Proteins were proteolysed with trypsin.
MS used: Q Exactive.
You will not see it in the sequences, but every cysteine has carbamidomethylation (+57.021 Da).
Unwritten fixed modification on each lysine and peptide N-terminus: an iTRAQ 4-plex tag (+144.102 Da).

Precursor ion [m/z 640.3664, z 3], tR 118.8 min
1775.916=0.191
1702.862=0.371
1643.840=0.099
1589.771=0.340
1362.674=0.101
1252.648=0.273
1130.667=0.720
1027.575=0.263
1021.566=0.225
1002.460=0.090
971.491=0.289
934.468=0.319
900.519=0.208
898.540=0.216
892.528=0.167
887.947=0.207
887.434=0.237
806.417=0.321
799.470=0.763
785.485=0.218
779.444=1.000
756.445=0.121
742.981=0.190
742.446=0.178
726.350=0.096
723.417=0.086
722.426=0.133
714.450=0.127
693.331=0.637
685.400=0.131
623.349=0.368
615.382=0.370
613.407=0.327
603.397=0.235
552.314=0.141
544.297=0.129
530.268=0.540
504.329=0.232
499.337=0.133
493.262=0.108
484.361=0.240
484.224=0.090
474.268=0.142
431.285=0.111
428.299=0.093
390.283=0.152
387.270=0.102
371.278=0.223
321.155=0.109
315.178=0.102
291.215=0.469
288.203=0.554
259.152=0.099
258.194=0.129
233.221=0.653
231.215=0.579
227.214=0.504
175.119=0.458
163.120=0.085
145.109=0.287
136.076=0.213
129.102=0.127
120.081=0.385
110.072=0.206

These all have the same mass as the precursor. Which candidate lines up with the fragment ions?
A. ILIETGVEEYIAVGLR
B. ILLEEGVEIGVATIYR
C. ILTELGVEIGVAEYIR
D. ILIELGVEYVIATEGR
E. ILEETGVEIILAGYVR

Pick B, ILLEEGVEIGVATIYR. Match counts for b and y ions: 7 for A, 15 for B, 5 for C, 5 for D and 3 for E.

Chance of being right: 90%
Peak assignments: 779.444 [y7], 799.470 [b6], 175.119 [y1], 623.349 [y5], 613.407 [b4], 145.109 [whole tag], 1027.575 [b8], 484.361 [b3], 1021.566 [y9], 371.278 [b2], 898.540 [b7], 136.076 [imm. Y], 742.446 [b5], 892.528 [y8], 552.314 [y4], 722.426 [y6], 258.194 [b1], 714.450 [a5], 321.155 [y2-NH3]
Likely co-fragmented peptide: TIDKVGIDVVLADLR (3+, m/z 639.06): 288.203 [y2], 474.268 [b3], 785.485 [y7], 900.519 [y8], 1130.667 [b8]